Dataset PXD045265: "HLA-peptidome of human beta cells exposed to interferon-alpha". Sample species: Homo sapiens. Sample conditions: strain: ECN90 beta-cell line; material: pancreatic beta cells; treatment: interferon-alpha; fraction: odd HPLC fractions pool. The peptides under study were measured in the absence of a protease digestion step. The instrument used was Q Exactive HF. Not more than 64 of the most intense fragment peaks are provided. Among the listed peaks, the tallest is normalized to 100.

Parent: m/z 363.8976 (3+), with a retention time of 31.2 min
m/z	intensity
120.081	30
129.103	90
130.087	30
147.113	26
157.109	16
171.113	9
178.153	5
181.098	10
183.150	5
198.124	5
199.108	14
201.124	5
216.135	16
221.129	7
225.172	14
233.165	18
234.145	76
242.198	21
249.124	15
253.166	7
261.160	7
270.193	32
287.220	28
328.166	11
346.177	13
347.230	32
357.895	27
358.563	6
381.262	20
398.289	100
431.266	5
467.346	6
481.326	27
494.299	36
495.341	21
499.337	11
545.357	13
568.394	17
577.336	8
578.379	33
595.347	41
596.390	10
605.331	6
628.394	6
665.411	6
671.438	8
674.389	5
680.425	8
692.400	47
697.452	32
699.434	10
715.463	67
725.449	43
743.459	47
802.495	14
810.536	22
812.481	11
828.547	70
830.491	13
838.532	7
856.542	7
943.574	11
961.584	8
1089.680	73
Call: RLKPTFISK, confident, 99%
Molecular formula: C51H88N14O12; Calculated mass: 1088.6706 Da; Precursor error: +0.3 ppm; Bonds covered: 7 of 8; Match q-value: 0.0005; Measured neutral mass: 1088.671 Da
Annotated peaks:
120.081 → imm. F
129.103 → y1-H2O
130.087 → y1-NH3
147.113 → y1
171.113 → PT-CO internal
181.098 → PT-H2O internal
199.108 → PT internal
201.124 → IS internal
216.135 → y2-H2O
221.129 → TF-CO internal
233.165 → FI-CO internal
234.145 → y2
242.198 → a2
249.124 → TF internal
253.166 → b2-NH3
261.160 → FI internal
270.193 → b2
328.166 → PTF-H2O internal
346.177 → PTF internal
347.230 → y3
357.895 → precursor-H2O+++
381.262 → b3-NH3
398.289 → b3
467.346 → a4
494.299 → y4
495.341 → b4
568.394 → a5
577.336 → y5-H2O
578.379 → b5-H2O
595.347 → y5
596.390 → b5
674.389 → y6-H2O
692.400 → y6
715.463 → a6
725.449 → b6-H2O
743.459 → b6
828.547 → a7
838.532 → b7-H2O
856.542 → b7
943.574 → b8
1089.680 → precursor